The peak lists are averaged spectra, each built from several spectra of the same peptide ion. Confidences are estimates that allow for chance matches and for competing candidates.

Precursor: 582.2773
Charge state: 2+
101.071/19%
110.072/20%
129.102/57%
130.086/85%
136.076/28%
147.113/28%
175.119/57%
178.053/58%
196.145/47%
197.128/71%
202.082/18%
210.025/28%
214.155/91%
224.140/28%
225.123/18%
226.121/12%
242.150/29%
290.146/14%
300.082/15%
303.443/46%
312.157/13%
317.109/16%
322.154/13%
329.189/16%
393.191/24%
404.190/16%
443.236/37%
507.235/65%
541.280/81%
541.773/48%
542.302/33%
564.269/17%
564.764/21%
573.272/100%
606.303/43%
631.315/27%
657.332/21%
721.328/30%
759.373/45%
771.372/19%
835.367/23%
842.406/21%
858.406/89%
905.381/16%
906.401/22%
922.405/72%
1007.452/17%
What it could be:
#1 QLSNDVNAM[Oxidation]R, high
PTMs: oxidation on M9
Chemical formula: C45H78N16O18S
Calculated mass: 1162.5401 Da
Cleavages seen: 8 of 9
Protein match: Major outer membrane lipoprotein Lpp (lpp, P69776)
Location: 43-52
Organism: Escherichia coli
Peaks accounted for: y1 (175.119) | y2 (322.154) | y3 (393.191) | y4 (507.235) | y5 (606.303) | y6 (721.328) | y7 (835.367) | y8 (922.405) | b2 (242.150) | b3 (329.189) | b6 (657.332) | b7 (771.372) | b8 (842.406) | y4-CH4SO (443.236) | y5-CH4SO (542.302) | y8-CH4SO (858.406) | y8-NH3 (905.381) | b2-H2O (224.140) | b2-NH3 (225.123) | b3-NH3 (312.157) | a1 (101.071) | a2 (214.155) | p-H2O++ (573.272) | int(SN) (202.082) | int(SND) (317.109)

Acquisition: This one is from Escherichia coli. Fragmentation | HCD.